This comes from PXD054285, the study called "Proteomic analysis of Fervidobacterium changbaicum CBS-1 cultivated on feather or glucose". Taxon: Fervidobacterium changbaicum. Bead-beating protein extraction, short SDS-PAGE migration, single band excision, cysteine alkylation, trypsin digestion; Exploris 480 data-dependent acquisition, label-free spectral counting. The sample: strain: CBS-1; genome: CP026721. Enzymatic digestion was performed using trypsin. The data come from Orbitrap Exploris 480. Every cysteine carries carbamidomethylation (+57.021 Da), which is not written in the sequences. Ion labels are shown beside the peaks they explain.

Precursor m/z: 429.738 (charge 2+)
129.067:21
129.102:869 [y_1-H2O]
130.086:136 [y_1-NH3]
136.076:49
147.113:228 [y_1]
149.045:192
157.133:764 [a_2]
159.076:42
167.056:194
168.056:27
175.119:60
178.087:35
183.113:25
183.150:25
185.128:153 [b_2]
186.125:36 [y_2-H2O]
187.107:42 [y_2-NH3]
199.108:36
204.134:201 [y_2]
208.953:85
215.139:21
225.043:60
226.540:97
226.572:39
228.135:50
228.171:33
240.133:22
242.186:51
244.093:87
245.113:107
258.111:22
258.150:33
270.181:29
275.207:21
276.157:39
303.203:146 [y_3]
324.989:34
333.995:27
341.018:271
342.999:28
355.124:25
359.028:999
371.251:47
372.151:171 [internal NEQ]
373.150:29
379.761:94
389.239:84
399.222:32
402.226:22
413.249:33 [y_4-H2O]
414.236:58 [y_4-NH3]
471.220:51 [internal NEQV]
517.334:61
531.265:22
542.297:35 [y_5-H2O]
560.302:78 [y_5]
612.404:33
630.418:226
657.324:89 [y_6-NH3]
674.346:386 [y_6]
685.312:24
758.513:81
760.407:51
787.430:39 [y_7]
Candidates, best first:
1. ALNEQVGK	very high, 99%
Modified residues: none
Formula: C36H63N11O13
Calculated mass: 857.4607 Da
Share of listed intensity explained: 49%
Backbone bonds with an ion: 6 of 7
Organism: Fervidobacterium changbaicum
Precursor neutral mass: 857.461 Da